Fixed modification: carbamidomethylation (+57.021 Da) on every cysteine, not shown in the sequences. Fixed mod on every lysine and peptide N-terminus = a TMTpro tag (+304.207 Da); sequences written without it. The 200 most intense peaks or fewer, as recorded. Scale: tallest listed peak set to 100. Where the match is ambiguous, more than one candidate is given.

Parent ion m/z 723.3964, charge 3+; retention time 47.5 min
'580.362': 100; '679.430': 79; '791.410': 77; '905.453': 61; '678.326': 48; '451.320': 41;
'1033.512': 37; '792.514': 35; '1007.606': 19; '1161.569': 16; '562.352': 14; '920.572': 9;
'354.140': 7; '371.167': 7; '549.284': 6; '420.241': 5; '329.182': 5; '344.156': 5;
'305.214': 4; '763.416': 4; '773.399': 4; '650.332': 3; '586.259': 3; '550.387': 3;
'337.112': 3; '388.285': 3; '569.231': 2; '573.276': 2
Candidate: DEEINQQSQLVEK (prob. 0.99)
Precursor mass error: +2.6 ppm; Intensity explained: 96%; Backbone bonds with an ion: 12 of 12; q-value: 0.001; Organism: Homo sapiens
Matched peaks:
* 305.214 = cleaved tag
* 329.182 = int. SQL
* 344.156 = int. QQS
* 371.167 = int. NQQ
* 420.241 = b1
* 451.320 = y1
* 549.284 = b2
* 562.352 = y2-H2O
* 580.362 = y2
* 650.332 = a3
* 678.326 = b3
* 679.430 = y3
* 763.416 = a4
* 773.399 = b4-H2O
* 791.410 = b4
* 792.514 = y4
* 905.453 = b5
* 920.572 = y5
* 1007.606 = y6
* 1033.512 = b6
* 1161.569 = b7

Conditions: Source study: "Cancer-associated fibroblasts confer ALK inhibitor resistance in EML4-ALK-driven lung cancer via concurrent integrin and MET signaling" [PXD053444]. organism=Homo sapiens. Experimental condition: run type: fraction series; extract: whole proteome (no phospho-enrichment); tmt channels: vehicle (DMSO) or ALK inhibitor (AL1), monoculture or coculture with fibroblasts, 4 replicates each; fraction: 05. The protease used was trypsin. Instrument = Q Exactive.